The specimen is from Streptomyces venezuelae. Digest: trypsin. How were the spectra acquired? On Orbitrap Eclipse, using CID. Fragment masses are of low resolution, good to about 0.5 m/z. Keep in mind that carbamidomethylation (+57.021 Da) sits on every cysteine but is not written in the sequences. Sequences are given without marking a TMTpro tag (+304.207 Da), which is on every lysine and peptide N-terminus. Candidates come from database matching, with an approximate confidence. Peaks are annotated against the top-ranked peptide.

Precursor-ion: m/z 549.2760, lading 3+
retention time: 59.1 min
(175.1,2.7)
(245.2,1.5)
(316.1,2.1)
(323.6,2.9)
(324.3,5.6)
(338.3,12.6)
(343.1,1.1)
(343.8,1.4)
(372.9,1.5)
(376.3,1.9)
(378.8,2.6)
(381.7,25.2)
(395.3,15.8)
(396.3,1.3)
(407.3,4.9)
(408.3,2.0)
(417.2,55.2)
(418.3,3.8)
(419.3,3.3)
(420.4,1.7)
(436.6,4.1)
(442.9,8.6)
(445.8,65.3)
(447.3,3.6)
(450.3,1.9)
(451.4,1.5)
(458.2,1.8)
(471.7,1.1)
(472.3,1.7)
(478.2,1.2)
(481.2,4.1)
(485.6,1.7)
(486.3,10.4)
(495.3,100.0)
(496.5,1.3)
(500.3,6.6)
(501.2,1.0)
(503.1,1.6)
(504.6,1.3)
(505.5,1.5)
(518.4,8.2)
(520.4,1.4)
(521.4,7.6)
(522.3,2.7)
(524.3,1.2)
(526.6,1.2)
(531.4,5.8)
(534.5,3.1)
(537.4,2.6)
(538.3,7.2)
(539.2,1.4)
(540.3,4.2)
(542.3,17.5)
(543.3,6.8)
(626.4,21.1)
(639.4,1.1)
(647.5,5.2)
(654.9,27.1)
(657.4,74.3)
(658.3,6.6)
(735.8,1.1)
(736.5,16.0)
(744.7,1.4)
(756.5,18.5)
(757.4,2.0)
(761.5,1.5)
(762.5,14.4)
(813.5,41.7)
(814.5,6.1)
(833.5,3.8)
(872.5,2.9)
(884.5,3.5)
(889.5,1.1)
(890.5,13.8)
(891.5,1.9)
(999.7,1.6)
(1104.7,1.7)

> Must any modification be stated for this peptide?
No, there is none to report.

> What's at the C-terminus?
Arginine, symbol R.

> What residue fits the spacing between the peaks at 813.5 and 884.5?
The difference is 71.0, which corresponds to alanine (A), residue mass 71.0.

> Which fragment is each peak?
175.1  y1 +R
338.3  y2 +Y
395.3  y3 +G
542.3  y4 +F
657.4  y5 +D
756.5  y6 +V
378.8  y6(2+)
813.5  y7 +G
407.3  y7(2+)
884.5  y8 +A
442.9  y8(2+)
447.3  b2 +AA
518.4  b3 +A
647.5  b4 +E
762.5  b5 +D
381.7  b5(2+)
833.5  b6 +A
417.2  b6(2+)
890.5  b7 +G
445.8  b7(2+)
495.3  b8(2+) +V
626.4  b10(2+) +DF
654.9  b11(2+) +G
736.5  b12(2+) +Y
872.5  b7-H2O
486.3  b8-H2O(2+)
396.3  y3 isotope
543.3  y4 isotope
658.3  y5 isotope
757.4  y6 isotope
814.5  y7 isotope
891.5  b7 isotope

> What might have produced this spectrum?
  AAAEDAGVDFGYR (secure)